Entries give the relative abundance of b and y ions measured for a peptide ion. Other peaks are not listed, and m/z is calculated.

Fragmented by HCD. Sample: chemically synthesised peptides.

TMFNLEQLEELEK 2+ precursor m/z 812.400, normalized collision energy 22
BEGIN PEAKS
#1 696.356, 100 "y11²⁺"
#2 1017.510, 90 "y8"
#3 1391.705, 53 "y11"
#4 233.095, 48 "b2"
#5 1244.637, 48 "y10"
#6 607.291, 32 "b5"
#7 1130.594, 31 "y9"
#8 888.467, 30 "y7"
#9 647.325, 23 "y5"
#10 760.409, 22 "y6"
#11 380.164, 20 "b3"
#12 518.282, 17 "y4"
#13 494.207, 16 "b4"
#14 389.239, 14 "y3"
#15 276.155, 12 "y2"
#16 147.113, 12 "y1"
#17 761.877, 9 "y12²⁺"
#18 977.476, 8 "b8"
#19 1106.519, 8 "b9"
#20 1477.688, 8 "b12"
#21 1235.561, 5 "b10"
#22 1348.645, 4 "b11"
#23 864.392, 4 "b7"
#24 736.333, 4 "b6"
END PEAKS

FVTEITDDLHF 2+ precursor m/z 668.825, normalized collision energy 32
BEGIN PEAKS
#1 166.086, 100 "y1"
#2 303.145, 60 "y2"
#3 1090.505, 48 "y9"
#4 247.144, 47 "b2"
#5 747.331, 42 "y6"
#6 860.415, 41 "y7"
#7 989.457, 18 "y8"
#8 531.256, 15 "y4"
#9 416.229, 13 "y3"
#10 348.192, 12 "b3"
END PEAKS

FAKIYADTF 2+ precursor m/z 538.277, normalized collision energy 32
BEGIN PEAKS
#1 166.086, 100 "y1"
#2 267.134, 35 "y2"
#3 460.292, 31 "b4"
#4 809.419, 29 "b7"
#5 623.355, 16 "b5"
#6 694.392, 16 "b6"
#7 910.467, 15 "b8"
#8 347.208, 14 "b3"
#9 857.440, 10 "y7"
#10 219.113, 10 "b2"
#11 455.737, 6 "b8²⁺"
#12 405.213, 5 "b7²⁺"
#13 928.477, 5 "y8"
#14 382.161, 2 "y3"
#15 347.700, 1 "b6²⁺"
END PEAKS

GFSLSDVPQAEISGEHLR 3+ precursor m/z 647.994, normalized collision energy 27
BEGIN PEAKS
#1 618.820, 100 "y11²⁺"
#2 769.384, 40 "y14²⁺"
#3 869.442, 17 "y16²⁺"
#4 292.129, 17 "b3"
#5 205.097, 16 "b2"
#6 1236.633, 15 "y11"
#7 668.354, 15 "y12²⁺"
#8 698.358, 13 "y6"
#9 825.926, 9 "y15²⁺"
#10 725.868, 9 "y13²⁺"
#11 1011.522, 8 "y9"
#12 811.442, 8 "y7"
#13 611.326, 6 "y5"
#14 940.485, 6 "y8"
#15 425.262, 3 "y3"
#16 175.119, 2 "y1"
#17 706.341, 2 "b7"
#18 349.683, 2 "y6²⁺"
#19 405.213, 2 "b4"
#20 406.225, 2 "y7²⁺"
#21 492.245, 2 "b5"
#22 570.294, 2 "y10²⁺"
#23 1139.580, 1 "y10"
#24 288.203, 1 "y2"
#25 554.305, 1 "y4"
#26 506.265, 1 "y9²⁺"
#27 470.746, 1 "y8²⁺"
#28 607.272, 1 "b6"
#29 1131.532, 1 "b11"
#30 931.452, 1 "b9"
#31 306.167, 1 "y5²⁺"
#32 1335.702, 1 "y12"
#33 213.135, 1 "y3²⁺"
#34 1537.760, 1 "y14"
END PEAKS

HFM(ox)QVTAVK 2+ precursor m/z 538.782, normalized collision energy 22
BEGIN PEAKS
#1 930.450, 100 "b8"
#2 285.135, 96 "b2"
#3 939.497, 92 "y8"
#4 792.428, 90 "y7"
#5 831.382, 78 "b7"
#6 147.113, 76 "y1"
#7 470.252, 50 "y8²⁺"
#8 246.181, 31 "y2"
#9 659.297, 18 "b5"
#10 418.266, 18 "y4"
#11 317.218, 17 "y3"
#12 416.195, 16 "b7²⁺"
#13 760.345, 15 "b6"
#14 380.676, 15 "b6²⁺"
#15 645.393, 13 "y6"
#16 465.729, 11 "b8²⁺"
#17 560.229, 4 "b4"
#18 432.170, 3 "b3"
#19 517.334, 3 "y5"
#20 330.152, 3 "b5²⁺"
END PEAKS

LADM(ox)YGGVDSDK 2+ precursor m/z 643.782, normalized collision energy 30
BEGIN PEAKS
#1 677.310, 100 "y7"
#2 840.373, 81 "y8"
#3 1102.436, 44 "y10"
#4 300.155, 31 "b3"
#5 185.128, 30 "b2"
#6 464.199, 24 "y4"
#7 1173.473, 23 "y11"
#8 987.409, 21 "y9"
#9 349.172, 21 "y3"
#10 620.289, 19 "y6"
#11 494.208, 14 "y9²⁺"
#12 447.191, 12 "b4"
#13 551.721, 11 "y10²⁺"
#14 147.113, 9 "y1"
#15 262.140, 8 "y2"
#16 587.240, 7 "y11²⁺"
#17 563.267, 6 "y5"
#18 610.254, 4 "b5"
#19 823.365, 2 "b8"
#20 938.392, 1 "b9"
END PEAKS

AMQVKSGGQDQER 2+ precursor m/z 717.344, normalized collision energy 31
BEGIN PEAKS
#1 876.381, 100 "y8"
#2 331.143, 77 "b3"
#3 1004.476, 75 "y9"
#4 1103.544, 34 "y10"
#5 789.349, 34 "y7"
#6 430.212, 23 "b4"
#7 502.741, 23 "y9²⁺"
#8 432.220, 22 "y3"
#9 616.305, 21 "y11²⁺"
#10 203.085, 15 "b2"
#11 1002.467, 14 "b10"
#12 175.119, 13 "y1"
#13 681.825, 13 "y12²⁺"
#14 552.276, 10 "y10²⁺"
#15 732.327, 8 "y6"
END PEAKS

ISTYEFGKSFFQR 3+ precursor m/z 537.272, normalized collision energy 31
BEGIN PEAKS
#1 748.862, 100 "y12²⁺"
#2 705.346, 57 "y11²⁺"
#3 926.462, 45 "b8"
#4 201.123, 34 "b2"
#5 684.346, 29 "y5"
#6 654.822, 28 "y10²⁺"
#7 869.463, 22 "y7"
#8 508.769, 22 "y8²⁺"
#9 573.291, 19 "y9²⁺"
#10 175.119, 17 "y1"
#11 1016.531, 16 "y8"
#12 450.246, 9 "y3"
#13 812.441, 9 "y6"
#14 597.314, 8 "y4"
#15 1145.574, 6 "y9"
#16 435.235, 5 "y7²⁺"
#17 303.178, 3 "y2"
END PEAKS

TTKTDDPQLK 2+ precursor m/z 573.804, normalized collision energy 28
BEGIN PEAKS
#1 147.113, 100 "y1"
#2 1000.495, 69 "b9"
#3 887.411, 35 "b8"
#4 203.103, 20 "b2"
#5 260.197, 16 "y2"
#6 444.209, 16 "b8²⁺"
END PEAKS

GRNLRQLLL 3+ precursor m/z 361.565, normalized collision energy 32
BEGIN PEAKS
#1 363.212, 100 "b6²⁺"
#2 299.183, 66 "b5²⁺"
#3 419.754, 41 "b7²⁺"
#4 132.102, 30 "y1"
#5 597.358, 9 "b5"
#6 476.296, 7 "b8²⁺"
#7 441.257, 5 "b4"
#8 838.501, 5 "b7"
#9 328.173, 5 "b3"
#10 214.130, 3 "b2"
#11 725.417, 3 "b6"
#12 245.186, 2 "y2"
END PEAKS

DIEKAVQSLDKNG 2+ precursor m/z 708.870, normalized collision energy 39
BEGIN PEAKS
#1 229.118, 100 "b2"
#2 557.293, 92 "b5"
#3 318.177, 50 "y3"
#4 358.161, 36 "b3"
#5 656.361, 31 "b6"
#6 433.204, 29 "y4"
#7 486.256, 24 "b4"
#8 190.082, 23 "y2"
#9 633.320, 18 "y6"
#10 931.484, 13 "y9"
#11 860.447, 13 "y8"
#12 871.452, 12 "b8"
#13 761.379, 9 "y7"
#14 1059.579, 9 "y10"
#15 1099.563, 9 "b10"
#16 546.288, 6 "y5"
#17 1188.622, 5 "y11"
#18 784.420, 4 "b7"
#19 492.772, 4 "b9²⁺"
#20 530.293, 4 "y10²⁺"
#21 984.536, 4 "b9"
END PEAKS

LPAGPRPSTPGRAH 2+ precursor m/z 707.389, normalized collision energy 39
BEGIN PEAKS
#1 156.077, 100 "y1"
#2 822.422, 70 "y8"
#3 594.336, 62 "b12²⁺"
#4 227.114, 29 "y2"
#5 537.289, 27 "y5"
#6 629.854, 25 "b13²⁺"
#7 211.144, 24 "b2"
#8 877.489, 21 "b9"
#9 592.357, 16 "b6"
#10 538.291, 14 "y10²⁺"
#11 282.181, 12 "b3"
#12 411.714, 12 "y8²⁺"
#13 489.765, 10 "y9²⁺"
END PEAKS

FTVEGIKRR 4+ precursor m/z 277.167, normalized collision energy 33
BEGIN PEAKS
#1 175.119, 100 "y1"
#2 379.735, 85 "y6²⁺"
#3 315.214, 70 "y5²⁺"
#4 429.269, 23 "y7²⁺"
#5 230.161, 18 "y3²⁺"
#6 286.703, 12 "y4²⁺"
#7 459.315, 8 "y3"
#8 249.123, 5 "b2"
#9 629.421, 5 "y5"
#10 331.220, 4 "y2"
#11 758.463, 2 "y6"
#12 166.114, 2 "y2²⁺"
#13 311.184, 1 "b8³⁺"
END PEAKS

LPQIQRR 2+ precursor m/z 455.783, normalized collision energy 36
BEGIN PEAKS
#1 399.241, 100 "y6²⁺"
#2 175.119, 38 "y1"
#3 339.203, 7 "b3"
#4 700.421, 7 "y5"
#5 350.714, 7 "y5²⁺"
#6 572.363, 4 "y4"
#7 211.144, 4 "b2"
#8 459.279, 4 "y3"
#9 797.474, 3 "y6"
#10 736.446, 2 "b6"
#11 331.220, 2 "y2"
#12 286.685, 2 "y4²⁺"
#13 452.287, 1 "b4"
#14 580.345, 1 "b5"
END PEAKS